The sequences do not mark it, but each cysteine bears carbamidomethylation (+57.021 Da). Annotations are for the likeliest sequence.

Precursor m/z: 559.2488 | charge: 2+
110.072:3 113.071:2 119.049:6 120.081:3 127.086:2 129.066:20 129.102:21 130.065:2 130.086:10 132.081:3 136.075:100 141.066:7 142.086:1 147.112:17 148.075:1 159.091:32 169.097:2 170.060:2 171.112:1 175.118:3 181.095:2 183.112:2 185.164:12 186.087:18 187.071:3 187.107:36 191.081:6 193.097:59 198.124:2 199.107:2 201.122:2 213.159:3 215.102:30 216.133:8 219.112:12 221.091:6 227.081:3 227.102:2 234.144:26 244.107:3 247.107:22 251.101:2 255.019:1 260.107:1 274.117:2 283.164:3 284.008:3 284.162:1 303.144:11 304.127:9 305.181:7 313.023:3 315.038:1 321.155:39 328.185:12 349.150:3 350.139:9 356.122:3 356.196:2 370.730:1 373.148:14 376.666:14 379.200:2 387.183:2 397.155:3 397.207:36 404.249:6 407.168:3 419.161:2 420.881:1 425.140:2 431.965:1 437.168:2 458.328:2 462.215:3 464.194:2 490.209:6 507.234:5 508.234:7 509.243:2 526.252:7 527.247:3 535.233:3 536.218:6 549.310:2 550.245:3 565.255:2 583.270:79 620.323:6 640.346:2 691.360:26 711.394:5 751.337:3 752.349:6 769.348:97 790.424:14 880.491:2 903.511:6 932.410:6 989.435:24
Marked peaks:
| m/z | ion |
|---|---|
| 147.112 | y_1 +K |
| 234.144 | y_2 +S |
| 397.207 | y_3 +Y |
| 526.252 | y_4 +E |
| 583.270 | y_5 +G |
| 769.348 | y_6 +W |
| 932.410 | y_7 +Y |
| 989.435 | y_8 +G |
| 129.066 | b_2 +GA |
| 186.087 | b_3 +G |
| 349.150 | b_4 +Y |
| 535.233 | b_5 +W |
| 129.102 | y_1-18 |
| 130.086 | y_1-17 |
| 216.133 | y_2-18 |
| 379.200 | y_3-18 |
| 508.234 | y_4-18 |
| 565.255 | y_5-18 |
| 751.337 | y_6-18 |
| 376.666 | y_6-17^2 |
| 321.155 | a_4 |
| 507.234 | a_5 |
| 550.245 | prec-18^2 |
| 187.071 | internal-GE |
| 193.097 | internal-GY-28 |
| 221.091 | internal-GY |
| 244.107 | internal-WG |
| 251.101 | internal-YS |
| 373.148 | internal-WGE |
| 407.168 | internal-GYW |
| 437.168 | internal-GEYS |
| 464.194 | internal-GYWG |
| 136.075 | imm. Y |
| 159.091 | imm. W |
Peptide candidates:
#1 GAGYWGEYSK [0.99]
Theoretical neutral mass: 1116.4876 Da
Mass error: -4.1 ppm
Intensity explained: 66%
Protein's organism: Homo sapiens
Measured neutral mass: 1116.483 Da

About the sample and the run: The sample was prepared from Homo sapiens. Ions fragmented via HCD.